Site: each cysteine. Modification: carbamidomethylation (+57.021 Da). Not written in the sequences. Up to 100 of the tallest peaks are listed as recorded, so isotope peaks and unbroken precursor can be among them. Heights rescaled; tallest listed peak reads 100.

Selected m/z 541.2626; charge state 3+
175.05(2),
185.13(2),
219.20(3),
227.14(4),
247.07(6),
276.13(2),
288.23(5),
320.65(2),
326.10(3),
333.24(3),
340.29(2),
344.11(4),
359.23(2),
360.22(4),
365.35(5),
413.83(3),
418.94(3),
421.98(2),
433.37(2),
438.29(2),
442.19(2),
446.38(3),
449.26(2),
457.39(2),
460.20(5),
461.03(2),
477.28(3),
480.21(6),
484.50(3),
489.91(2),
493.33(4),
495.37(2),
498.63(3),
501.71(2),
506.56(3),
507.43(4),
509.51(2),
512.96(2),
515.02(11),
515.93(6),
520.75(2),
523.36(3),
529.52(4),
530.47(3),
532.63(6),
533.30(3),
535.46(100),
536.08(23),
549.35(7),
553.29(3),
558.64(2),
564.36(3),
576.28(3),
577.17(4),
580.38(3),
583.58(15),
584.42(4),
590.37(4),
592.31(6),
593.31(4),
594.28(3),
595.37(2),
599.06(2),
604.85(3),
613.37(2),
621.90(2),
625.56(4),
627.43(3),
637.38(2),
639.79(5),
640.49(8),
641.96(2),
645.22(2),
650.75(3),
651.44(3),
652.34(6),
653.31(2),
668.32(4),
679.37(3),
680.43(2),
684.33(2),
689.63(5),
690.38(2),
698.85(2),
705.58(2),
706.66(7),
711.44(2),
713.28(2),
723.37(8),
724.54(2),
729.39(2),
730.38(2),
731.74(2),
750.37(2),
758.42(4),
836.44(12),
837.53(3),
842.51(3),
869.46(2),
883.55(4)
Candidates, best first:
#1 EDVLHWLHDNSTR - 99%
Modifications: none | Formula: C70H104N22O23 | Matched intensity: 31% | Backbone bonds with an ion: 7 of 12 | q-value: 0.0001 | Neutral mass: 1620.766 Da | Residues whose order the peaks leave open: E1-V3, L7-H8, N10-S11, T12-R13
Labelled peaks:
276.13  y2
477.28  y4
592.31  y5
842.51  y7
515.02  y8^2
583.58  y9^2
344.11  b3
535.46  prec-18^3

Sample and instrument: The specimen is from Cutibacterium granulosum DSM 20700. Digestion of the proteins employed trypsin. Acquisition: CID on Orbitrap Fusion Lumos. Fragments were measured at unit resolution, so match them within 0.5 m/z.